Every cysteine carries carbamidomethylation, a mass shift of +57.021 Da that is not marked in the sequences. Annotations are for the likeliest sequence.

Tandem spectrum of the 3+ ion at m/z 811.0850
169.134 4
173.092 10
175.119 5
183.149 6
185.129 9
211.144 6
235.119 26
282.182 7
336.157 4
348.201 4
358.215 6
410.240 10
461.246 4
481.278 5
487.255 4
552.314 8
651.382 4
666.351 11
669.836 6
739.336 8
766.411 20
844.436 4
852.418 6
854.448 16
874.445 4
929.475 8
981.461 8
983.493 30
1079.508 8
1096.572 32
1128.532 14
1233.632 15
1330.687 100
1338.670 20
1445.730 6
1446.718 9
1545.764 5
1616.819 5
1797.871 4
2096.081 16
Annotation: 173.092 (b2), 175.119 (y1), 185.129 (int. AL), 235.119 (int. PH), 282.182 (int. PAL), 336.157 (b3), 348.201 (int. PHI), 410.240 (int. PALQ), 481.278 (int. PALQA), 552.314 (int. PALQAA), 854.448 (y7), 983.493 (y8), 1096.572 (y9), 1233.632 (y10), 1330.687 (y11), 1445.730 (y12), 1797.871 (y16-NH3), 2096.081 (y19)
Rank 1: TAYPALQAAVDPHIESFNALFR [high]
Molecular formula: C112H167N29O32; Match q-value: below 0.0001; From protein: DNA-directed RNA polymerase subunit beta (SMACR_04919, A0A8S8ZQE4); Residues: 35-56; Protein's organism: Sordaria macrospora; Stretches of unproven order: T1-A2, P4-V10, S16-F21

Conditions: Organism of origin: Sordaria macrospora. The sample: strain: R19027 (wild type); genotype: wild type; genome: PRJNA391581; material: mycelium; time: 7 days; medium: BMM liquid medium; method: trypsin digestion, pH 8. Digest: trypsin.